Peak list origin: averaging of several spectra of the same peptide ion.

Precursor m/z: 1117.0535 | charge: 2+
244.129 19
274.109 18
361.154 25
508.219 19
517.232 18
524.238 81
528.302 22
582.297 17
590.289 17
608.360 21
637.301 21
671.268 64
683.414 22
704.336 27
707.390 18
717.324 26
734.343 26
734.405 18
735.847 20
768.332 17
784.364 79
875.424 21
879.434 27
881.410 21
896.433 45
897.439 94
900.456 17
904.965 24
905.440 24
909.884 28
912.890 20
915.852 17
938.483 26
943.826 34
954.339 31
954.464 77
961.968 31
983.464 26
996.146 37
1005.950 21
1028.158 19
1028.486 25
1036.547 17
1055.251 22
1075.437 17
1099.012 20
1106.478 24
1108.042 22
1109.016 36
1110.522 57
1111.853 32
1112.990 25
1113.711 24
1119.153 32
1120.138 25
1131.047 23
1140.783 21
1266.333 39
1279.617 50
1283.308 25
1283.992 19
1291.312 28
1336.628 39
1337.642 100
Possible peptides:
1. YFNVM[Oxidation]ILGPAQSPYEGGVFK (confidence 90%)
Modifications: oxidation on M5; Monoisotopic mass: 2232.0925 Da; Cleavages seen: 9 of 19
Peak assignments:
1337.642,b12
897.439,b7
524.238,b4
784.364,b6
954.464,b8
671.268,b5
1279.617,y12
896.433,y8
1336.628,y13
961.968,y18++
879.434,b7-H2O
983.464,y9
904.965,y17++
1108.042,p-H2O++
508.219,internal FNVM[Oxidation]

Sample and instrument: Sample from Zea mays. MS/MS fragmentation: CID.